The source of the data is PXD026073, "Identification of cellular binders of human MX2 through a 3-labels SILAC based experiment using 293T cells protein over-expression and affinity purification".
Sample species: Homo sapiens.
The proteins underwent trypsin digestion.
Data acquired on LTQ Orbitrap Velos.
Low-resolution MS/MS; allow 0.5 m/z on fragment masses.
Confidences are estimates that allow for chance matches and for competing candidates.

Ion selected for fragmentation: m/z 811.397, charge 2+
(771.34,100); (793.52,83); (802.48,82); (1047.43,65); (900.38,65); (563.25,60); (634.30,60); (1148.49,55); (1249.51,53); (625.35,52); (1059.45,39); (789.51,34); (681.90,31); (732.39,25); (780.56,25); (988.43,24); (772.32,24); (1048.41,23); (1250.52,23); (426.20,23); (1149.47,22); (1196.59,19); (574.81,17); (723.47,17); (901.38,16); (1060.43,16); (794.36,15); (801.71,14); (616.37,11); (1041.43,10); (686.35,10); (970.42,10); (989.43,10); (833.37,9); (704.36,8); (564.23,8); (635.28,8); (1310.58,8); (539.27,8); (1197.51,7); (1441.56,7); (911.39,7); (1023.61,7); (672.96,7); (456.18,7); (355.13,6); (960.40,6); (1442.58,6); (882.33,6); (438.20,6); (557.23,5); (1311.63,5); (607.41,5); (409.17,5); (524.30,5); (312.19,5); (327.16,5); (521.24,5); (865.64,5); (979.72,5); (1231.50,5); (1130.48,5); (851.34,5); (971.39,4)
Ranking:
1) TGTITTFEHAHNMR(+6) 0.99
Cleavages seen: 12 of 13
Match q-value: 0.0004
Organism: Homo sapiens
Order taken from the database: T1-G2
Annotation:
(771.34,100) "y6"; (793.52,83) "?"; (802.48,82) "precursor-H2O^2+"; (1047.43,65) "y8"; (900.38,65) "y7"; (563.25,60) "y4"; (634.30,60) "y5"; (1148.49,55) "y9"; (1249.51,53) "y10"; (625.35,52) "y10^2+"; (1059.45,39) "b10"; (789.51,34) "?"; (681.90,31) "y11^2+"; (732.39,25) "y12^2+"; (780.56,25) "?"; (988.43,24) "b9"; (772.32,24) "y6 isotope"; (1048.41,23) "y8 isotope"; (1250.52,23) "y10 isotope"; (426.20,23) "y3"; (1149.47,22) "y9 isotope"; (1196.59,19) "b11"; (574.81,17) "y9^2+"; (723.47,17) "y12-H2O^2+"; (901.38,16) "y7 isotope"; (1060.43,16) "b10 isotope"; (794.36,15) "?"; (801.71,14) "?"; (616.37,11) "y10-H2O^2+ or y5-H2O"; (1041.43,10) "b10-H2O"; (686.35,10) "?"; (970.42,10) "b9-H2O"; (989.43,10) "b9 isotope"; (833.37,9) "b8-H2O"; (704.36,8) "b7-H2O"; (564.23,8) "y4 isotope"; (635.28,8) "y5 isotope"; (1310.58,8) "b12"; (539.27,8) "?"; (1197.51,7) "b11 isotope"; (1441.56,7) "b13"; (911.39,7) "?"; (1023.61,7) "?"; (672.96,7) "?"; (456.18,7) "b5-H2O"; (355.13,6) "b4-H2O"; (960.40,6) "a9"; (1442.58,6) "b13 isotope"; (882.33,6) "y7-H2O"; (438.20,6) "?"; (557.23,5) "b6-H2O"; (1311.63,5) "b12 isotope"; (607.41,5) "?"; (409.17,5) "y3-NH3"; (524.30,5) "y8^2+"; (312.19,5) "y2"; (327.16,5) "?"; (521.24,5) "?"; (865.64,5) "?"; (979.72,5) "?"; (1231.50,5) "y10-H2O"; (1130.48,5) "y9-H2O"; (851.34,5) "b8"; (971.39,4) "b9-H2O isotope"